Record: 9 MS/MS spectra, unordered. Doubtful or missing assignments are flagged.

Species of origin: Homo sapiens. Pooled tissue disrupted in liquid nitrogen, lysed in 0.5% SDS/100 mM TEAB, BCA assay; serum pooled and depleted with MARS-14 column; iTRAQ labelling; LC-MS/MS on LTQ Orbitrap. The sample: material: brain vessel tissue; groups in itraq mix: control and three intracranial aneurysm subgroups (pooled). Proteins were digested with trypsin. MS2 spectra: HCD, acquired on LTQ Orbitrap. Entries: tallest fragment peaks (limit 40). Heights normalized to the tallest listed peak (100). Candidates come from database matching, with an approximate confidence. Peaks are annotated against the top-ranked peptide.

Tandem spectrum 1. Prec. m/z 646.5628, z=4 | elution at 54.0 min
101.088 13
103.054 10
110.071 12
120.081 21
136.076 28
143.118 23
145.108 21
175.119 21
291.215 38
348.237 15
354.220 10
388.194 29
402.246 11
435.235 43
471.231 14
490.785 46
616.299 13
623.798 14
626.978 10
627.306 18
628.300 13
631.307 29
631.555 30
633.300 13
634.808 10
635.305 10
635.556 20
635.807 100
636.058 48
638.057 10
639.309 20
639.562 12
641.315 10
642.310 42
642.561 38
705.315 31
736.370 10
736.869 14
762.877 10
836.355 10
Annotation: 175.119 -> y1+; 435.235 -> y3+; 354.220 -> y4++; 490.785 -> y7++; 736.370 -> y11++; 626.978 -> y14+++; 388.194 -> b3+; 705.315 -> b6+; 836.355 -> b7+; 471.231 -> b4-H2O+; 642.310 -> p-NH3++++; 136.076 -> imm Y; 145.108 -> tag ion; 642.561 -> p-NH3++++ isotope; 736.869 -> y11++ isotope
Peptide call: [iTRAQ4plex]-GGETSEMYLIQPDSSVK[iTRAQ4plex]PYR, carrying a calcium ion in place of two protons (+37.947 Da) at an undetermined site
Est. probability: 40%

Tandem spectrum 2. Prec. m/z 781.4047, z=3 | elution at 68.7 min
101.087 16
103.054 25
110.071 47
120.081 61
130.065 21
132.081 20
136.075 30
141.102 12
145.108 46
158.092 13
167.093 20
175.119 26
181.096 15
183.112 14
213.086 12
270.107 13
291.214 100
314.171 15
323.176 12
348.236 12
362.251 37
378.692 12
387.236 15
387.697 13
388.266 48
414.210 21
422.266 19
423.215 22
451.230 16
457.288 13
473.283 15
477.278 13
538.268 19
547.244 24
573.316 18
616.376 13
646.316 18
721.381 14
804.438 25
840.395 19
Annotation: 175.119 -> y1+; 547.244 -> y5+; 646.316 -> y6+; 840.395 -> y8+; 804.438 -> b6+; 158.092 -> y1-NH3+; 573.316 -> b4-H2O+; 110.071 -> imm H; 120.081 -> imm F; 145.108 -> tag ion
Peptide call: [iTRAQ4plex]-TFPTVNPTTGEVIGHVAEGDR selected as M+1
Est. probability: 85%

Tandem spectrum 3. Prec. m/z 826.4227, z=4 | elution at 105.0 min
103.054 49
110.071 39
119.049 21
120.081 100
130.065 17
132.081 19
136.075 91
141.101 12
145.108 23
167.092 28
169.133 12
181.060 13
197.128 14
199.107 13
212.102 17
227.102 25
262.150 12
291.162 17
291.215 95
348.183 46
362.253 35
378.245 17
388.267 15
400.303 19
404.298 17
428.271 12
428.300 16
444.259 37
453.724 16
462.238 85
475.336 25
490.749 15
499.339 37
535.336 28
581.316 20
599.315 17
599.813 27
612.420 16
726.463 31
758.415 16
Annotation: 291.215 -> y1+; 362.253 -> y2+; 475.336 -> y3+; 599.315 -> y9++; 428.300 -> b3+; 499.339 -> b4+; 612.420 -> b5+; 726.463 -> b6+; 400.303 -> a3+; 199.107 -> int PE-CO; 227.102 -> int PE; 462.238 -> int ALNY; 110.071 -> imm H; 120.081 -> imm F; 136.075 -> imm Y; 145.108 -> tag ion; 599.813 -> y9++ isotope
Peptide call: [iTRAQ4plex]-LGLALNYSVFYYEIQN[Deamidated]APEQAC[Carbamidomethyl]HLAK[iTRAQ4plex] selected as M+1
Est. probability: 60%
Lower-ranked matches: [iTRAQ4plex]-LGLALNYSVFYYEIQNAPEQAC[Carbamidomethyl]HLAK[iTRAQ4plex] selected as M+2, probability 15%; [iTRAQ4plex]-LGLALNYSVFYYEIQ[Deamidated]NAPEQAC[Carbamidomethyl]HLAK[iTRAQ4plex] selected as M+1, probability 10%

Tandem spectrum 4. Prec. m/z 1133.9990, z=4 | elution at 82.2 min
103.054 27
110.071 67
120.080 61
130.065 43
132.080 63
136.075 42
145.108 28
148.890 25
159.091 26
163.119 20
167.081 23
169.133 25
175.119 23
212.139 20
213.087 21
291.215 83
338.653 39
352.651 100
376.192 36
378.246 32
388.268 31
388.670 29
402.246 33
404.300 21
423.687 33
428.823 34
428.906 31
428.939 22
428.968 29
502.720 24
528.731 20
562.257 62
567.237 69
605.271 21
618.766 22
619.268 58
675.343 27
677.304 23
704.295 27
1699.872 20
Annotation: 175.119 -> y1+; 376.192 -> y4+; 562.257 -> y6+; 675.343 -> y7+; 567.237 -> b3+; 704.295 -> b4+; 352.651 -> b4++; 423.687 -> b6++; 502.720 -> b8++; 677.304 -> b11++; 618.766 -> b10-H2O++; 402.246 -> int EK[iTRAQ4plex]; 110.071 -> imm H; 120.080 -> imm F; 136.075 -> imm Y; 159.091 -> imm W; 145.108 -> tag ion; 619.268 -> b10-H2O++ isotope
Peptide call: [iTRAQ4plex]-C[Carbamidomethyl]FDHAAGTSYVVGETWEK[iTRAQ4plex]PYQGWMMVDC[Carbamidomethyl]TC[Carbamidomethyl]LGEGSGR selected as M+3
Est. probability: 65%
Lower-ranked matches: [iTRAQ4plex]-C[Carbamidomethyl]FDHAAGTSYVVGETWEK[iTRAQ4plex]PYQ[Deamidated]GWMMVDC[Carbamidomethyl]TC[Carbamidomethyl]LGEGSGR selected as M+2, probability 25%

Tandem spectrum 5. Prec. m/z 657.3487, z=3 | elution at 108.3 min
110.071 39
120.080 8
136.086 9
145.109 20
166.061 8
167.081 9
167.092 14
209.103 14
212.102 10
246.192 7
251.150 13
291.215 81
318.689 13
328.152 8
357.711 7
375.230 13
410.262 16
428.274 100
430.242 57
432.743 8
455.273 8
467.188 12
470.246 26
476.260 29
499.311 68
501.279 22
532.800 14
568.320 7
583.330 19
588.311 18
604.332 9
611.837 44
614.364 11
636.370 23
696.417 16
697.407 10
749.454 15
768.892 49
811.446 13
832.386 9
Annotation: 470.246 -> y3+; 583.330 -> y4+; 696.417 -> y5+; 811.446 -> y6+; 588.311 -> b5+; 832.386 -> b7+; 455.273 -> b4-H2O+; 110.071 -> imm H; 145.109 -> tag ion
Peptide call: [iTRAQ4plex]-GLGTDEDTIIDIITH[Carbamidomethyl]R
Est. probability: 40%

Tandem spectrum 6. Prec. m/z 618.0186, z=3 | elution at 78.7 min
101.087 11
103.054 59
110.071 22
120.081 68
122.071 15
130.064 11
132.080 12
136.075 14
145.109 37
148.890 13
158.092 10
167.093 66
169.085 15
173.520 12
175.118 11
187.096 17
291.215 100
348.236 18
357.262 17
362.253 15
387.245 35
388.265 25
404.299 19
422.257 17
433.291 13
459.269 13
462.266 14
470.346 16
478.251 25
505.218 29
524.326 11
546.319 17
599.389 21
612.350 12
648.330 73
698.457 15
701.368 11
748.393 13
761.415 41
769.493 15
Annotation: 175.118 -> y1+; 462.266 -> y4+; 648.330 -> y6+; 761.415 -> y7+; 478.251 -> y8++; 748.393 -> y13++; 357.262 -> b2+; 470.346 -> b3+; 599.389 -> b4+; 698.457 -> b5+; 769.493 -> b6+; 546.319 -> b8++; 158.092 -> y1-NH3+; 110.071 -> imm H; 145.109 -> tag ion
Peptide call: [iTRAQ4plex]-LVLEVAQH[Carbamidomethyl]LGESTVR
Est. probability: 90%

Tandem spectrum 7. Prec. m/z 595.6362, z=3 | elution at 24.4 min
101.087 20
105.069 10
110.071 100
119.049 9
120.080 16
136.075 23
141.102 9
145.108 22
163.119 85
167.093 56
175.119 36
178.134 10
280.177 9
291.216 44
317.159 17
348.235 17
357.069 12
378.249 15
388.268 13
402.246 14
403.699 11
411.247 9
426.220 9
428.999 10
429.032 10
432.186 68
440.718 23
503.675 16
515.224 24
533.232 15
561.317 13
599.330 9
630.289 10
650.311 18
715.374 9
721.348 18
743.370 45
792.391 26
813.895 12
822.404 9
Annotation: 175.119 -> y1+; 426.220 -> y3+; 650.311 -> y5+; 721.348 -> y6+; 792.391 -> y7+; 317.159 -> b2+; 432.186 -> b3+; 533.232 -> b4+; 630.289 -> b5+; 743.370 -> b6+; 440.718 -> b7++; 515.224 -> b4-H2O+; 715.374 -> a6+; 110.071 -> imm H; 145.108 -> tag ion
Peptide call: [iTRAQ4plex]-GDDTPLHLAASHGH[Carbamidomethyl]R
Est. probability: 70%

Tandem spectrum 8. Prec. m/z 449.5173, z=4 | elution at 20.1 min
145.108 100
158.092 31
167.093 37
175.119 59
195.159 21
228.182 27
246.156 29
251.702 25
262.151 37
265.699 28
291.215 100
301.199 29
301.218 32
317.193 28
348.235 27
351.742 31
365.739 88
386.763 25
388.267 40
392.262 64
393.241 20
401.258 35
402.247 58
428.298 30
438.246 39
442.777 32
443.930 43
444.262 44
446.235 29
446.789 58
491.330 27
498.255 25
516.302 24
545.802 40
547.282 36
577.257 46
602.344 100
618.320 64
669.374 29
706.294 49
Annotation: 291.215 -> y1+; 392.262 -> y2+; 491.330 -> y3+; 446.789 -> y5++; 669.374 -> y10++; 246.156 -> b1+; 145.108 -> tag ion
Peptide call: [iTRAQ4plex]-TVIGPD[Dehydrated]GHK[iTRAQ4plex]EVTK[iTRAQ4plex]
Est. probability: 80%

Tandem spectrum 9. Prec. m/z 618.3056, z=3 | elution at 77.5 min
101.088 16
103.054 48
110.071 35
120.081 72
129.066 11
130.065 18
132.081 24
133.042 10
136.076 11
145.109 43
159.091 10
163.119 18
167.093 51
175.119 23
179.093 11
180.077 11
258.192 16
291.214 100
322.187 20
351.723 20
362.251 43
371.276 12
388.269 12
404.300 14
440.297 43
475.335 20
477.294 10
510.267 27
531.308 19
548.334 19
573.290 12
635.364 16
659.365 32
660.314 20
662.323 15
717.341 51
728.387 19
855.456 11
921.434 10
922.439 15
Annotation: 175.119 -> y1+; 322.187 -> y2+; 573.290 -> y4+; 660.314 -> y5+; 717.341 -> y6+; 921.434 -> y8+; 258.192 -> b1+; 371.276 -> b2+; 531.308 -> b3+; 659.365 -> b4+; 110.071 -> imm H; 120.081 -> imm F; 133.042 -> imm C(cam); 145.109 -> tag ion
Peptide call: [iTRAQ4plex]-LLC[Carbamidomethyl]QC[Carbamidomethyl]LGFGSGH[Carbamidomethyl]FR
Est. probability: 75%